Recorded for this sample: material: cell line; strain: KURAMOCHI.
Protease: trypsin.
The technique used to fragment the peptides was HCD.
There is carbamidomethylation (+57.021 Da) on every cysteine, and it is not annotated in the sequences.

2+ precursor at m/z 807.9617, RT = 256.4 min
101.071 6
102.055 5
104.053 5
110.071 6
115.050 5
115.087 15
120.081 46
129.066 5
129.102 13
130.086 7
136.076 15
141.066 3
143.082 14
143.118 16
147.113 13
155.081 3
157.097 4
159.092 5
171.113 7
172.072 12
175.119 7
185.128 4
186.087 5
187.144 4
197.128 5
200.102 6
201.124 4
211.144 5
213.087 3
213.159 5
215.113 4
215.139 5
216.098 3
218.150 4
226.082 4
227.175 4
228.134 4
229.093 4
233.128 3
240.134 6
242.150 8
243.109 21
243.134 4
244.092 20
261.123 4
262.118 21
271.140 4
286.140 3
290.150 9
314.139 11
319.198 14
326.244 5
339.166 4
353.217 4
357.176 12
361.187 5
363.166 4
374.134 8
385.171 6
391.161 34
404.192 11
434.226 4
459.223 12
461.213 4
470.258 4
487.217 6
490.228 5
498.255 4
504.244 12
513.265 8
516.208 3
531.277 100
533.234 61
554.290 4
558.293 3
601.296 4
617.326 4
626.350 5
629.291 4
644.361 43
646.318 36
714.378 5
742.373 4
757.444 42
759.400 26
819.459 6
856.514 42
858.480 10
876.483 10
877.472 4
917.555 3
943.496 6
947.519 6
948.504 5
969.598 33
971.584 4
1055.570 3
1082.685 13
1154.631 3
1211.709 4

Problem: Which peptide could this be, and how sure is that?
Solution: [+43.0058]-VFNELLVLLPDTAK
Match confidence: very strong

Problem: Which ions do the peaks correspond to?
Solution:
immonium E	102.055
a1	115.087
immonium F	120.081
y1-H2O	129.102
y1-NH3	130.086
b1	143.082
y1	147.113
y2-NH3	201.124
int LP	211.144
int PD	213.087
int LV	213.159
int EL-CO	215.139
int NE-CO	216.098
y2	218.150
int NE-H2O	226.082
int LL	227.175
int EL	243.134
int NE	244.092
int FN	262.118
b2	290.150
y3	319.198
int LLV	326.244
int NEL-H2O	339.166
int NEL	357.176
int PDTA	385.171
int FNE	391.161
b3	404.192
y4	434.226
int NELL	470.258
int FNEL	504.244
y5-H2O	513.265
b4-NH3	516.208
y5	531.277
b4	533.234
y6-H2O	626.350
b5-NH3	629.291
y6	644.361
b5	646.318
b6-NH3	742.373
y7	757.444
b6	759.400
y8	856.514
y9	969.598
y10	1082.685

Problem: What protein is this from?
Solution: E3 ubiquitin-protein ligase ZNF598 (ZNF598, Q86UK7), residues 810 to 823.

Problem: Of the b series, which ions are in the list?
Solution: b1, b2, b3, b4, b5 and b6.